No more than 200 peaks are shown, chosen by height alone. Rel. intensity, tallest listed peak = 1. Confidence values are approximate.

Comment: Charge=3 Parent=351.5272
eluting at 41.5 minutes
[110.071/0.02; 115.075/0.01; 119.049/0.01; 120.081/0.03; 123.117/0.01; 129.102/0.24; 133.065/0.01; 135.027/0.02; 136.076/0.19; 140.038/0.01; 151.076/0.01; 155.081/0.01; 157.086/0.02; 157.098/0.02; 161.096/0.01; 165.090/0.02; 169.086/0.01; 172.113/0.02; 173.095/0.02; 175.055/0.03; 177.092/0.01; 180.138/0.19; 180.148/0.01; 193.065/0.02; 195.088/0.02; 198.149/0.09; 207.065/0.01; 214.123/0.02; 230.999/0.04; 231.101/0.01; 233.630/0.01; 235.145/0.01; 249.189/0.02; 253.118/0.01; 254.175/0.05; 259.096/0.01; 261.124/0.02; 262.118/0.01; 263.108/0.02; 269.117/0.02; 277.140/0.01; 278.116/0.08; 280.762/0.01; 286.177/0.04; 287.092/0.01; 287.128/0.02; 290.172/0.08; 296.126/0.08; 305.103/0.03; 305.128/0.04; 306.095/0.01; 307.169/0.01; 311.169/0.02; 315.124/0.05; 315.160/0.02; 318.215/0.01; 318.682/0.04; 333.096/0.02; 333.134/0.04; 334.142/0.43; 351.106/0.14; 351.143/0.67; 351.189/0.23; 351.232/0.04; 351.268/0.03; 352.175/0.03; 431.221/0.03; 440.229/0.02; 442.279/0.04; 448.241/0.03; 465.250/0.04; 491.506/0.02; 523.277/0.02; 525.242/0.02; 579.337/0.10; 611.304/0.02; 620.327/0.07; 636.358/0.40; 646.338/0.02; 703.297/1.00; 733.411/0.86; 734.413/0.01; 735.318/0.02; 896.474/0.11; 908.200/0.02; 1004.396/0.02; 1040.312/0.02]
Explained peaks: immonium H 110.07 | a2 129.10 | immonium Y 136.08 | int PG 155.08 | b2 157.10 | int GH 195.09 | int YP 261.12 | y3 286.18 | y5²⁺ 290.17 | y6²⁺ 318.68 | int GHR 351.19 | y8-NH3²⁺ 440.23 | y4 442.28 | int PGHR 448.24 | y5 579.34 | y6 636.36 | y7 733.41 | y7 13C 734.41 | y8 896.47
Proposed peptide: GVYPGHRPGL [confident, 99%]
Modified residues: none
Theoretical neutral mass: 1051.5563 Da
Backbone bonds with an ion: 6 of 9
Protein match: Tensin-2 (TNS2, Q63HR2)
Position in protein: 579-588
Neutral mass: 1051.560 Da

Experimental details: The specimen is from Homo sapiens. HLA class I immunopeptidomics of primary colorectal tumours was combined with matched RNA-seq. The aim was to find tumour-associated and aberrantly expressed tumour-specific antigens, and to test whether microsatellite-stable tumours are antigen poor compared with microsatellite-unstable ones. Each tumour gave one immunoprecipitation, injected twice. Sample details: material: primary tumor tissue (colon); clinical group: colorectal adenocarcinoma; extract: HLA class I peptides (W6/32 immunoprecipitation). Was there a digestion step? No, the peptides were measured without protease treatment. Instrument | Orbitrap Ascend.